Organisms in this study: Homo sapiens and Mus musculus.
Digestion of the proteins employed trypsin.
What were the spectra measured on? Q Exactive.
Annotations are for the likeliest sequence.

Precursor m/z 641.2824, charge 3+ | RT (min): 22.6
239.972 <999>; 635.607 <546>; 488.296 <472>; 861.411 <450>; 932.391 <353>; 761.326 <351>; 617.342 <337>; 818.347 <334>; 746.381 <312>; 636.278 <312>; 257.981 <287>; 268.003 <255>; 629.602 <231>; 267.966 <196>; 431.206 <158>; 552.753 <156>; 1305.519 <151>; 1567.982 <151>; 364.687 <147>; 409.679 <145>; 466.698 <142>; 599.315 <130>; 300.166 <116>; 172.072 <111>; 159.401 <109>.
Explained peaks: 488.296 is y4, 617.342 is y5, 746.381 is y6, 861.411 is y7, 431.206 is y7 2+, 552.753 is y9 2+, 761.326 is b6, 818.347 is b7, 409.679 is b7 2+, 932.391 is b8, 466.698 is b8 2+, 1305.519 is b11, 300.166 is y5-H2O 2+, 364.687 is y6-H2O 2+, 635.607 is parent-NH3 3+, 172.072 is internal NG
Call: MERETNGNEDEEGRQK
Confidence: 0.90
Next best: nothing close
PTMs: none | Molecular formula: C73H120N26O33S | Precursor mass error: +1.1 ppm | Order not fixed by the main ion series: M1-N6, G13-K16